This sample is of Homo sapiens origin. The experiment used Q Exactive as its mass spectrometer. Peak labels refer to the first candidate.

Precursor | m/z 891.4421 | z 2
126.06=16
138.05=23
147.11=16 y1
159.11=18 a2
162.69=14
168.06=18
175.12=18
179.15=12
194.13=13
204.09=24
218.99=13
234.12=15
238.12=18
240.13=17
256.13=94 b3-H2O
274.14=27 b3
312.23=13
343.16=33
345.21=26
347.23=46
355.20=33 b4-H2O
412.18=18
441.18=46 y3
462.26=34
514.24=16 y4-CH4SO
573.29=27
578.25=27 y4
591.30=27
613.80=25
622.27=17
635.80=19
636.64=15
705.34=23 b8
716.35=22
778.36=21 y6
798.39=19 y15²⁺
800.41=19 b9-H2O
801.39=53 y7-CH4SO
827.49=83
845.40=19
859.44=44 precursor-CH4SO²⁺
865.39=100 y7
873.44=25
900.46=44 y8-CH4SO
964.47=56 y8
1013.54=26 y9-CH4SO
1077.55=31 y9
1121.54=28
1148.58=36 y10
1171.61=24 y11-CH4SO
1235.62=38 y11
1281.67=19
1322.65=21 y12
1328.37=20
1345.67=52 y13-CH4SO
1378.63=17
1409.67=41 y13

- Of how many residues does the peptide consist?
  The peptide is 17 residues long.

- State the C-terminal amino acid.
  Lysine (K).

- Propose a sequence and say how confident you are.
  VSSVSSSALVSSLHM(+15.99)M(+15.99)K
Probability: 99%

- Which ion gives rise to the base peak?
  The ion y7 accounts for m/z 865.39: the last 7 residues (SSLHMMK), charge 1+.